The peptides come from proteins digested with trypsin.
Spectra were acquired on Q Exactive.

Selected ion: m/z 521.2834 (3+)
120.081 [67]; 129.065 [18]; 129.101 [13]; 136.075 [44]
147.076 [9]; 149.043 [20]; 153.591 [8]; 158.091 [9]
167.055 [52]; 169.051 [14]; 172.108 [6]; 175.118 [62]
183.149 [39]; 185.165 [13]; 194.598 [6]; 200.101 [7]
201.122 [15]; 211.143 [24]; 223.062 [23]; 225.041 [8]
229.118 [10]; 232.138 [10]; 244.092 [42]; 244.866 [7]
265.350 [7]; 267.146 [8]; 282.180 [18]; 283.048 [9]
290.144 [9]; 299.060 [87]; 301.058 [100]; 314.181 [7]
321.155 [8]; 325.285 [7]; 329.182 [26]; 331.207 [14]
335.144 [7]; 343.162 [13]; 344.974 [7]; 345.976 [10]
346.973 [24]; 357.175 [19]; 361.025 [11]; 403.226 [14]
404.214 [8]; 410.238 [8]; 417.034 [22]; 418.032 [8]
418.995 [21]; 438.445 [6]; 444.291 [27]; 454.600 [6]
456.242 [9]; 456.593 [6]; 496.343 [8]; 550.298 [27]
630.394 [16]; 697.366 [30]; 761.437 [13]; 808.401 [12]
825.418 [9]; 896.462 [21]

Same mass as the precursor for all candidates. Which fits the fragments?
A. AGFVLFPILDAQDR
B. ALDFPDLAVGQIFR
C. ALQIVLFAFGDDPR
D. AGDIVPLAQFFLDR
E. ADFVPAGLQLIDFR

D, i.e. AGDIVPLAQFFLDR.

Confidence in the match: 99%
Fragment ions:
120.081,imm. F
129.065,b2
158.091,y1-NH3
175.118,y1
244.092,b3
282.180,int(PLA)
290.144,y2
329.182,a4
357.175,b4
403.226,y3
404.214,y6-H2O++
410.238,int(PLAQ)
456.242,b5
550.298,y4
697.366,y5
808.401,y6-NH3
825.418,y6
896.462,y7